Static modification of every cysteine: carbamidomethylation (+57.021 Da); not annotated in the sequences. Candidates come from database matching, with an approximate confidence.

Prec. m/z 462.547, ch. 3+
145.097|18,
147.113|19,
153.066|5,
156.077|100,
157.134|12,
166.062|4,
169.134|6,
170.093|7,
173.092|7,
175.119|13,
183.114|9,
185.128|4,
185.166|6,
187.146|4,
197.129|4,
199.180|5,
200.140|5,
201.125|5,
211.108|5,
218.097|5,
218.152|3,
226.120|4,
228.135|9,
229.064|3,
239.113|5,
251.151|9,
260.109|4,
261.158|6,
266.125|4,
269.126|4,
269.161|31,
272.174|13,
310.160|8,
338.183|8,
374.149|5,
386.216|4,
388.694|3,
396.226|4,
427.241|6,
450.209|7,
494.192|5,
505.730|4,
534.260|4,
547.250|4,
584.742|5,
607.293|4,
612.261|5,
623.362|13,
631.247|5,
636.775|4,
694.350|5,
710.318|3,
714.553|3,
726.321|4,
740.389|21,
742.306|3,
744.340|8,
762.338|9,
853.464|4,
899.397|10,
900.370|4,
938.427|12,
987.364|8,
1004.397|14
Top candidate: INMQHTNYDIH
Match probability: 99%
Molecular formula: C59H88N18O19S
Cleavages seen: 7 of 10
Measured neutral mass: 1384.619 Da
Residues the ladder does not order: M3-Q4, T6-N7, Y8-D9
Fragment annotation: 156.077: y1 | 200.140: a2 | 211.108: b2-NH3 | 228.135: b2 | 251.151: y2-H2O | 269.161: y2 | 374.149: internal NMQ | 450.209: y7^2 | 494.192: internal TNYD | 505.730: y8-NH3^2 | 547.250: y4 | 636.775: y10^2 | 744.340: y6-H2O | 762.338: y6 | 899.397: y7

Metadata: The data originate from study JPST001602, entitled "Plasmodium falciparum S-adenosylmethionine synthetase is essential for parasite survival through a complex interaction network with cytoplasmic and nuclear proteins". Recorded for this sample: organism: Plasmodium falciparum; strain: NF54; extract: streptavidin pull-down of biotinylated proteins; method: nanoLC-MS/MS Orbitrap Exploris 480 DDA positive mode. Digest: trypsin. Peptide fragmentation: HCD.